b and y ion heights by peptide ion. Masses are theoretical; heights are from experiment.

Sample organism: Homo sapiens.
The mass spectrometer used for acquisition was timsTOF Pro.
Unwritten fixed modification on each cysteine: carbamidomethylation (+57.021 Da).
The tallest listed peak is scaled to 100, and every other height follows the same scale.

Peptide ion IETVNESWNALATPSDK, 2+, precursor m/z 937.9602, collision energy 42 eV
1. 243.1339 ... 36 "b2+"
2. 344.1816 ... 32 "b3+"
3. 349.1718 ... 51 "y3+"
4. 443.2500 ... 42 "b4+"
5. 446.2245 ... 64 "y4+"
6. 547.2722 ... 100 "y5+"
7. 557.2930 ... 6 "b5+"
8. 618.3093 ... 75 "y6+"
9. 686.3356 ... 64 "b6+"
10. 731.3934 ... 86 "y7+"
11. 773.3676 ... 28 "b7+"
12. 802.4305 ... 16 "y8+"
13. 916.4734 ... 28 "y9+"
14. 959.4469 ... 16 "b8+"
15. 1073.4899 ... 22 "b9+"
16. 1102.5527 ... 55 "y10+"
17. 1144.5270 ... 31 "b10+"
18. 1189.5848 ... 40 "y11+"
19. 1257.6110 ... 19 "b11+"
20. 1318.6273 ... 33 "y12+"
21. 1328.6481 ... 26 "b12+"
22. 1429.6958 ... 16 "b13+"
23. 1432.6703 ... 36 "y13+"
24. 1531.7388 ... 19 "y14+"
25. 1632.7864 ... 13 "y15+"

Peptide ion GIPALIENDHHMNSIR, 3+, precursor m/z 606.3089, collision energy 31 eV
1. 447.7218 ... 68 "y7++"
2. 452.2867 ... 50 "b5+"
3. 489.2780 ... 73 "y4+"
4. 505.2353 ... 39 "y8++"
5. 562.2567 ... 5 "y9++"
6. 620.3185 ... 35 "y5+"
7. 626.7780 ... 67 "y10++"
8. 683.3201 ... 100 "y11++"
9. 739.8621 ... 42 "y12++"
10. 757.3774 ... 51 "y6+"
11. 775.3806 ... 44 "y13++"
12. 823.9070 ... 38 "y14++"
13. 894.4363 ... 31 "y7+"
14. 1123.5061 ... 57 "y9+"
15. 1252.5487 ... 5 "y10+"

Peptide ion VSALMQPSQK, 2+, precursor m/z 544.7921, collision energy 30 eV
1. 371.2289 ... 78 "b4+"
2. 459.2562 ... 66 "y4+"
3. 587.3148 ... 51 "y5+"
4. 718.3552 ... 64 "y6+"
5. 814.4128 ... 60 "b8+"
6. 831.4393 ... 100 "y7+"
7. 902.4764 ... 50 "y8+"
8. 989.5084 ... 99 "y9+"

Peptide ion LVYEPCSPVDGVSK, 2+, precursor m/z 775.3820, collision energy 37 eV
1. 390.2347 ... 80 "y4+"
2. 505.2617 ... 68 "y5+"
3. 602.3184 ... 100 "b5+"
4. 701.3828 ... 68 "y7+"
5. 1045.4983 ... 68 "y10+"
6. 1045.5023 ... 63 "b9+"

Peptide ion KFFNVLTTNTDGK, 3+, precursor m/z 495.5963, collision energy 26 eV
1. 534.2518 ... 56 "y5+"
2. 537.2820 ... 73 "b4+"
3. 635.2995 ... 44 "y6+"
4. 636.3504 ... 77 "b5+"
5. 736.3472 ... 100 "y7+"

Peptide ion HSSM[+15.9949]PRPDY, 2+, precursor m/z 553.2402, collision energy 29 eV
1. 394.1609 ... 80 "y3+"
2. 459.1656 ... 76 "b4+"
3. 647.3148 ... 100 "y5+"
4. 712.3195 ... 59 "b6+"
5. 794.3502 ... 51 "y6+"
6. 881.3822 ... 65 "y7+"
7. 924.3992 ... 36 "b8+"
8. 968.4142 ... 45 "y8+"

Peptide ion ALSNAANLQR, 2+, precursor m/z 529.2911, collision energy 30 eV
1. 272.1605 ... 57 "b3+"
2. 303.1775 ... 15 "y2+"
3. 386.2034 ... 37 "b4+"
4. 416.2616 ... 24 "y3+"
5. 457.2405 ... 29 "b5+"
6. 530.3045 ... 77 "y4+"
7. 601.3416 ... 90 "y5+"
8. 642.3206 ... 41 "b7+"
9. 672.3787 ... 44 "y6+"
10. 786.4217 ... 75 "y7+"
11. 873.4537 ... 100 "y8+"
12. 883.4632 ... 25 "b9+"
13. 986.5378 ... 41 "y9+"

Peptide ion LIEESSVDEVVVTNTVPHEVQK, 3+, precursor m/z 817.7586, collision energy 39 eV
1. 227.1754 ... 79 "b2+"
2. 356.2180 ... 57 "b3+"
3. 369.2007 ... 62 "y6++"
4. 374.2398 ... 50 "y3+"
5. 485.2606 ... 60 "b4+"
6. 503.2824 ... 56 "y4+"
7. 576.8040 ... 100 "y10++"
8. 626.3383 ... 96 "y11++"
9. 725.4066 ... 73 "y13++"
10. 737.3940 ... 63 "y6+"
11. 836.4625 ... 56 "y7+"
12. 847.4414 ... 64 "y15++"
13. 896.9756 ... 41 "y16++"
14. 937.5101 ... 39 "y8+"
15. 984.0076 ... 45 "y18++"
16. 1002.4626 ... 51 "b9+"
17. 1051.5531 ... 51 "y9+"
18. 1089.0522 ... 45 "b20++"
19. 1113.0503 ... 61 "y20++"
20. 1152.6007 ... 58 "y10+"
21. 1169.5923 ... 39 "y21++"
22. 1200.5994 ... 56 "b11+"
23. 1251.6692 ... 38 "y11+"
24. 1350.7375 ... 51 "y12+"
25. 1449.8060 ... 21 "y13+"

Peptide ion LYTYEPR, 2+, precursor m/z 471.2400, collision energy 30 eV
1. 272.1717 ... 28 "y2+"
2. 378.2024 ... 24 "b3+"
3. 401.2143 ... 25 "y3+"
4. 564.2776 ... 21 "y4+"
5. 665.3253 ... 96 "y5+"
6. 828.3887 ... 100 "y6+"

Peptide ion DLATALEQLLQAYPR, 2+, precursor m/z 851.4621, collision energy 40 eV
1. 300.1554 ... 77 "b3+"
2. 435.2350 ... 100 "y3+"
3. 472.2402 ... 50 "b5+"
4. 506.2722 ... 45 "y4+"
5. 585.3243 ... 80 "b6+"
6. 634.3307 ... 70 "y5+"
7. 714.3668 ... 51 "b7+"
8. 747.4148 ... 61 "y6+"
9. 842.4254 ... 80 "b8+"
10. 860.4988 ... 39 "y7+"
11. 955.5095 ... 67 "b9+"
12. 988.5574 ... 66 "y8+"
13. 1117.6000 ... 50 "y9+"
14. 1230.6841 ... 38 "y10+"
15. 1301.7212 ... 59 "y11+"